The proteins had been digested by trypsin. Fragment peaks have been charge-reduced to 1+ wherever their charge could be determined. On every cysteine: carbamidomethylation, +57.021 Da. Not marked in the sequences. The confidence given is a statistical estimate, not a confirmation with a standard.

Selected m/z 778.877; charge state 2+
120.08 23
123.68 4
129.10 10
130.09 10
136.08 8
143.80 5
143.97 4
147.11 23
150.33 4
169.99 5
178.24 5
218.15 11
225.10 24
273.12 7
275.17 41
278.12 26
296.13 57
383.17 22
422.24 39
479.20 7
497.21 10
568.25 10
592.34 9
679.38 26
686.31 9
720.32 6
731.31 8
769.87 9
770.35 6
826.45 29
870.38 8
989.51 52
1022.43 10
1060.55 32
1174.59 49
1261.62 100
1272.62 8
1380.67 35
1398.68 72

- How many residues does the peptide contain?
  Its length is 15 residues.

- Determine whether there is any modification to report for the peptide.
  None.

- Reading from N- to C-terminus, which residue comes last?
  Lysine, i.e. K.

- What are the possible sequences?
  SAHSNAYFSGLFGAK
Estimated probability: 99%

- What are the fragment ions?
  147.11 -> y1, 218.15 -> y2, 275.17 -> y3, 422.24 -> y4, 592.34 -> y6, 679.38 -> y7, 826.45 -> y8, 989.51 -> y9, 1060.55 -> y10, 1174.59 -> y11, 1261.62 -> y12, 1398.68 -> y13, 296.13 -> b3, 383.17 -> b4, 497.21 -> b5, 568.25 -> b6, 731.31 -> b7, 1022.43 -> b10, 129.10 -> y1-H2O, 130.09 -> y1-NH3, 1380.67 -> y13-H2O, 278.12 -> b3-H2O, 479.20 -> b5-H2O, 769.87 -> precursor-H2O++, 225.10 -> internal HS, 273.12 -> internal SNA, 120.08 -> imm F, 136.08 -> imm Y

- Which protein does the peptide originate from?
  CAAX prenyl protease (LOC113497901, A0A7E5VZI2, Trichoplusia ni), residues 250 to 264.

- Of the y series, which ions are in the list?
  y1, y2, y3, y4, y6, y7, y8, y9, y10, y11, y12 and y13.

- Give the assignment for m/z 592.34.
  m/z 592.34 is labelled y6, which refers to the last 6 residues (GLFGAK), charge 1+.

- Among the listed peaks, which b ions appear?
  b3, b4, b5, b6, b7 and b10.